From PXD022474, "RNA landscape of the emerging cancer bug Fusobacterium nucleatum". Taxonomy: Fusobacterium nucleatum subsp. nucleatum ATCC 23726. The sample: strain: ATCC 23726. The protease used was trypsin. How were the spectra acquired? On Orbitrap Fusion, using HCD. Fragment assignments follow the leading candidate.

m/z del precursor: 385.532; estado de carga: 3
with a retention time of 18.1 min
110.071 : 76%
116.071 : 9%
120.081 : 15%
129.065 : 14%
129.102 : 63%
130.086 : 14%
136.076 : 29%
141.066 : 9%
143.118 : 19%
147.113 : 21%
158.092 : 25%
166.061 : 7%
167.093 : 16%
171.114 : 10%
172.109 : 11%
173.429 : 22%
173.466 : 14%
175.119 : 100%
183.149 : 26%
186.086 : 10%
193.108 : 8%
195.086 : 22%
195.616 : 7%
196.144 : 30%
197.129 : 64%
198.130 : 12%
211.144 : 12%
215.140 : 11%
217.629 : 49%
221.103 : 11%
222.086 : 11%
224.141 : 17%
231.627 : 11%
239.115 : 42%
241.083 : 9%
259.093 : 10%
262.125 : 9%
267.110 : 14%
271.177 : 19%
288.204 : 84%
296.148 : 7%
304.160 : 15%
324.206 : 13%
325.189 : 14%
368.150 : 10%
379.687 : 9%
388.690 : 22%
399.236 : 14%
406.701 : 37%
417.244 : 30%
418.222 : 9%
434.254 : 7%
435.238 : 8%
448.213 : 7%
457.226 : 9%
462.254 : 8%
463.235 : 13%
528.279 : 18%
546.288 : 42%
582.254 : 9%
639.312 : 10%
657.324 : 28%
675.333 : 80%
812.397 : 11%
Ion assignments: 175.119 y1, 288.204 y2, 417.244 y3, 546.288 y4, 675.333 y5, 812.397 y6, 406.701 y6(2+), 457.226 y7(2+), 158.092 y1-NH3, 271.177 y2-NH3, 399.236 y3-H2O, 528.279 y4-H2O, 657.324 y5-H2O, 448.213 y7-H2O(2+), 224.141 b2-H2O, 325.189 b3-H2O, 462.254 b4-H2O, 463.235 b4-NH3, 231.627 b4-H2O(2+), 296.148 b5-H2O(2+), 197.129 int(LT-H2O), 215.140 int(LT), 221.103 int(TH-H2O), 239.115 int(TH), 241.083 int(EE-H2O), 259.093 int(EE), 267.110 int(HE), 110.071 imm H, 198.130 int(LT-H2O) iso1
Top candidate: QLTHEEEIR
Match probability: 99%
Mods: none
Calculated mass: 1153.5728 Da
Cleavages seen: 7 of 8
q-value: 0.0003
Measured neutral mass: 1153.574 Da
Stretches of unproven order: Q1-L2